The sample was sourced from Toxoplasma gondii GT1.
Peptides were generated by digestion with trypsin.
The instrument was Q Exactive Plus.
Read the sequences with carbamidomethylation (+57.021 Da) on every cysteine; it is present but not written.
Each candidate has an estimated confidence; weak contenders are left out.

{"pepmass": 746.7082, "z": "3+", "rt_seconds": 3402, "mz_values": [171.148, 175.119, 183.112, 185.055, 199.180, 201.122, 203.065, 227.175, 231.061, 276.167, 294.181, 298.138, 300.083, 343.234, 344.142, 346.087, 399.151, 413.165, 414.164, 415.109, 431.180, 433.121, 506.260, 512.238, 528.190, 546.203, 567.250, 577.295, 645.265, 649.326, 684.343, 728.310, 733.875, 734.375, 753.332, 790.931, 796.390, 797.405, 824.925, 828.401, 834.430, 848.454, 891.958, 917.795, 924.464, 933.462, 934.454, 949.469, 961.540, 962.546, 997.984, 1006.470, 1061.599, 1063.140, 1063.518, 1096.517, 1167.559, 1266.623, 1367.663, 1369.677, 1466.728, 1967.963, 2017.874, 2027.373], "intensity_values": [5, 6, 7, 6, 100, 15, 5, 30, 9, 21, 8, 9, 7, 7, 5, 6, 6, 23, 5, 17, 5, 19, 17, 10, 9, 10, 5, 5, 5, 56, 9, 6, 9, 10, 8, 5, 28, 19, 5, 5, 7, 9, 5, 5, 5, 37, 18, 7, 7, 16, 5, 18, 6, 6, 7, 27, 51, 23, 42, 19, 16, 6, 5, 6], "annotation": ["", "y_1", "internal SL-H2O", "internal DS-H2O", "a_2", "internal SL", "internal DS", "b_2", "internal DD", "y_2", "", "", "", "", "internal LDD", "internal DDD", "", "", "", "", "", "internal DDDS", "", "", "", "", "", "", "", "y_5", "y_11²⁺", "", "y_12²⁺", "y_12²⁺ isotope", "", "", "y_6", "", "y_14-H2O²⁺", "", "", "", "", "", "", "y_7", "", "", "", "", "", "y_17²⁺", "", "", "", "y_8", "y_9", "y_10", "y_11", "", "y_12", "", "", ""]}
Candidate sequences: {"LLDDDSLVTVAYHFPFETR": 0.99}
Mods: none
Formula: C103H152N24O32
Calculated mass: 2237.1004 Da
Error: +1.0 ppm
Explained intensity: 63%
Backbone bonds with an ion: 11 of 18
Source protein: Tsp1 domain TSP12 (Precursor),related protein (TGGT1_279420, S7UHN0)
Location: 468-486
Organism: Toxoplasma gondii
Neutral mass: 2237.103 Da